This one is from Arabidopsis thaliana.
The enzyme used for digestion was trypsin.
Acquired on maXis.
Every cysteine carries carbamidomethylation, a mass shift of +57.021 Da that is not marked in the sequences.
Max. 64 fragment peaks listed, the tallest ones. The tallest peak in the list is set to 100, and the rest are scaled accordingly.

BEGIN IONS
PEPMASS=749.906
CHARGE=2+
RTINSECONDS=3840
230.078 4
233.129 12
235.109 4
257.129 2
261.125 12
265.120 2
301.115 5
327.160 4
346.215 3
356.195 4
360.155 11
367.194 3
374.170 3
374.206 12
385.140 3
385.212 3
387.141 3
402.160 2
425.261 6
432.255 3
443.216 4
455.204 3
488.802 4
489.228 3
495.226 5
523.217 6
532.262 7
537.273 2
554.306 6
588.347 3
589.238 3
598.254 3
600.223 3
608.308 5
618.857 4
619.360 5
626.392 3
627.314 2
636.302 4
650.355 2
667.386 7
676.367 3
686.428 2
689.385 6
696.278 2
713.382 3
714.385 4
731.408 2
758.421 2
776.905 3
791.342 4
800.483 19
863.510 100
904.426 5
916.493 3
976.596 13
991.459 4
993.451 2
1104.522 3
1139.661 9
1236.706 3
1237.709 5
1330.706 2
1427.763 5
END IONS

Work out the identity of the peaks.
y3 +HLR = 425.261; y4 +E = 554.306; y5 +L = 667.386; y7 +PV = 863.510; y7++ = 432.255; y8 +L = 976.596; y8++ = 488.802; y9 +Y = 1139.661; y10 +P = 1236.706; y10++ = 618.857; b3 +DFP = 360.155; b4 +Y = 523.217; b5 +L = 636.302; y4-NH3 = 537.273; y5-NH3 = 650.355; a2 = 235.109; a4 = 495.226; a5 = 608.308; int(PY-CO) = 233.129; int(PY) = 261.125; int(PYL) = 374.206; y10++ 13C = 619.360

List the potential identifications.
DFPYLPVLEHLR, very high, 99%

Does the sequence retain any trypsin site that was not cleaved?
No.

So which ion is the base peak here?
The peak at m/z 863.510 is the ion y7, which here means the last 7 residues (PVLEHLR), charge 1+.

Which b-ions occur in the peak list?
b3, b4 and b5.